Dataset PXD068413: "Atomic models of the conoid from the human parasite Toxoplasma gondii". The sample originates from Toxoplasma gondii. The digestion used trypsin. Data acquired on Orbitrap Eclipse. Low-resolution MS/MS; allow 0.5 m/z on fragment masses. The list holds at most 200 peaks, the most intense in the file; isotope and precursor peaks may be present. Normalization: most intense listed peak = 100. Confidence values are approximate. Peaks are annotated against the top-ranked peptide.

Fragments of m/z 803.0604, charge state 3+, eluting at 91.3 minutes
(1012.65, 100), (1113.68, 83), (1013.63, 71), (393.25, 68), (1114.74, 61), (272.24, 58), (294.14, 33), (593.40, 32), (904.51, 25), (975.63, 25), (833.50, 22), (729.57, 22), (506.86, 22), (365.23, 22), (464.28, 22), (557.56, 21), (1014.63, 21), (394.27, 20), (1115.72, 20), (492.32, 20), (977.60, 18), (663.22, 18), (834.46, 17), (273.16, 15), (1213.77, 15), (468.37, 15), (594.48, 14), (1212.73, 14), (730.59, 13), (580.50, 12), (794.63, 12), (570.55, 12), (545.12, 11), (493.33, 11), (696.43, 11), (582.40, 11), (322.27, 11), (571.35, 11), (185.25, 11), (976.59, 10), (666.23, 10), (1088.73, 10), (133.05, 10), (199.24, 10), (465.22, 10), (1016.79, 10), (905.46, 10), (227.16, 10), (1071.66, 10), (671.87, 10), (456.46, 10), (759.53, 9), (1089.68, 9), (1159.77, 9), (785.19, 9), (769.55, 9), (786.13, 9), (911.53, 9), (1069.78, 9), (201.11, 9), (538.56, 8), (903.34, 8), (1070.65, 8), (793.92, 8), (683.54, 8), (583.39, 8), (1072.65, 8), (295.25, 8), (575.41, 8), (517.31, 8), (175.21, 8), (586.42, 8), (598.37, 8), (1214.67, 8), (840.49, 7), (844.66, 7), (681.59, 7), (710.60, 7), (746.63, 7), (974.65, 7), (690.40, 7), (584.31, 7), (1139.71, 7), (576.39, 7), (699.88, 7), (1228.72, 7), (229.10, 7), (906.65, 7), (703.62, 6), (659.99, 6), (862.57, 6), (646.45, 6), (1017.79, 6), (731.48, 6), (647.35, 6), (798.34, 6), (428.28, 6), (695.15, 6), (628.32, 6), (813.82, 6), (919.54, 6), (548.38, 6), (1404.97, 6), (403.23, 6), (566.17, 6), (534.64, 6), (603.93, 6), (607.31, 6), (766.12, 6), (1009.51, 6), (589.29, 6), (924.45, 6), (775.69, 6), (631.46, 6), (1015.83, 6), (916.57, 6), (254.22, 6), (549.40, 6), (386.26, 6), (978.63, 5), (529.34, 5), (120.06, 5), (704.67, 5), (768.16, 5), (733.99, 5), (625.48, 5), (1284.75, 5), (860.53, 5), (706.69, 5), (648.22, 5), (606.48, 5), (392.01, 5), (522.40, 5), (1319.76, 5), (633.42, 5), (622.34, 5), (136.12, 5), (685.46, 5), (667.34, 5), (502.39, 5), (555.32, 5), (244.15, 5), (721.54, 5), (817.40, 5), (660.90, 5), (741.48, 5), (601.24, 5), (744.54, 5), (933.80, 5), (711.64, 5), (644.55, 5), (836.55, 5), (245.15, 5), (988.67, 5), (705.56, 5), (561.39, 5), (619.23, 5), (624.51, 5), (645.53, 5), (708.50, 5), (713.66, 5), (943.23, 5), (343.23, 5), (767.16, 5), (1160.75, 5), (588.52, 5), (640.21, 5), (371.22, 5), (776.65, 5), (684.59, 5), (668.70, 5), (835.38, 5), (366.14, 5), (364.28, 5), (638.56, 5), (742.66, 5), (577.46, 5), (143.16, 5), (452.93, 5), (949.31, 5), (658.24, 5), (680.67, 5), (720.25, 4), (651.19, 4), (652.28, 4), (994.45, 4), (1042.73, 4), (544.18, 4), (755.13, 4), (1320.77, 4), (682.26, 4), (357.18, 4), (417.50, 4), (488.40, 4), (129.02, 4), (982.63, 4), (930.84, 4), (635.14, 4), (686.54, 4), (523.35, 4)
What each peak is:
y1: 175.21
y2: 272.24
y5: 663.22
y7: 833.50
y8: 904.51
y9: 975.63
b2: 227.16
b6: 696.43
b8: 974.65
b10: 1159.77
b10++: 580.50
b9-NH3: 1071.66
a2: 199.24
b9 or y10: 1088.73
immonium Y: 136.12
y8 13C: 905.46
y9 13C: 976.59
b9-NH3 13C: 1072.65
b10 13C: 1160.75
Peptide: LLVEQLYDNAC[Carbamidomethyl]IAAGIM[Oxidation]EDPR
Match probability: 0.90
Mods: carbamidomethylation on C11 and oxidation on M17
Chemical formula: C103H167N27O35S2
Calculated monoisotopic mass: 2406.1559 Da
Precursor mass error: +1.4 ppm
Intensity explained: 14%
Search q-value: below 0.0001
Protein match: Heat shock protein 75, putative (TGME49_292920, A0A125YFW3)
Location: 761-781